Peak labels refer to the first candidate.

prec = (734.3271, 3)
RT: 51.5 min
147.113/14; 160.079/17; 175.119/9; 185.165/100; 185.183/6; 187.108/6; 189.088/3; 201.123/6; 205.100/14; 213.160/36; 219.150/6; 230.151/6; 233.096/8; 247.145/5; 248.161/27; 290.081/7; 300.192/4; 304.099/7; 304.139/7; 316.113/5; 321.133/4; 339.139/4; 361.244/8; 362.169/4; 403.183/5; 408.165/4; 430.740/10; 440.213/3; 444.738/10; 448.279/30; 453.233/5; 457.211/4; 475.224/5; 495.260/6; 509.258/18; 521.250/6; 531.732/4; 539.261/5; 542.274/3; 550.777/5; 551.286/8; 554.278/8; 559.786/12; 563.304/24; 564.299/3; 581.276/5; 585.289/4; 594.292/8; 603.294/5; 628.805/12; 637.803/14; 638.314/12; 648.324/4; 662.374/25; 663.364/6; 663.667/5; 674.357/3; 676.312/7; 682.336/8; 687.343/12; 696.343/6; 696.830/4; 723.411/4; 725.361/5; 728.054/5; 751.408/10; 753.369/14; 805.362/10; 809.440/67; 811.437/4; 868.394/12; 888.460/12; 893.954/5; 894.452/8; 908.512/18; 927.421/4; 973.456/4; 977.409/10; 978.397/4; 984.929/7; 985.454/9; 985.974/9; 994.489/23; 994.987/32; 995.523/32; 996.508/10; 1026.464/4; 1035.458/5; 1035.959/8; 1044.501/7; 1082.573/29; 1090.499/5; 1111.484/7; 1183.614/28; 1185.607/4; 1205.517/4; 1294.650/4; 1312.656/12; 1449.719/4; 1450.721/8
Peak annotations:
753.369 y6
205.100 a2
868.394 y7
977.409 b8
175.119 y1
554.278 y4
233.096 b2
1035.959 y17(2+) M+1
682.336 y5
984.929 y16(2+)
1111.484 y9
1035.458 y17(2+)
1090.499 b9
453.233 y3
927.421 y15(2+)
1205.517 b10
1026.464 y17-H2O(2+)
What it could be:
1) MTDTERDQIDQDAQTFMR 0.90
Elemental formula: C88H141N27O35S2
Mass error: +3.2 ppm
Intensity explained: 12%
Bonds covered: 12 of 17
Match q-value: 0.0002
Protein: Syntaxin 18 (STX18, A0AAA9SDT0)
Residues: 88-105
Probable co-eluting peptide: LVSNHSLHETSSVFVDSLTK [z=3] - y1 147.113, b2 213.160, y2 248.161, b3 300.192, y3 361.244, y4 448.279, y5 563.304, y6 662.374, b7 751.408, y7 809.440, y8 908.512, y10 1082.573, y13 1449.719

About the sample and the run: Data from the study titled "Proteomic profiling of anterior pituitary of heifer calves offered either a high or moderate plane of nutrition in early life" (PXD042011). This sample is of Bos taurus origin. Digest: trypsin. MS2 spectra: HCD, acquired on Q Exactive HF.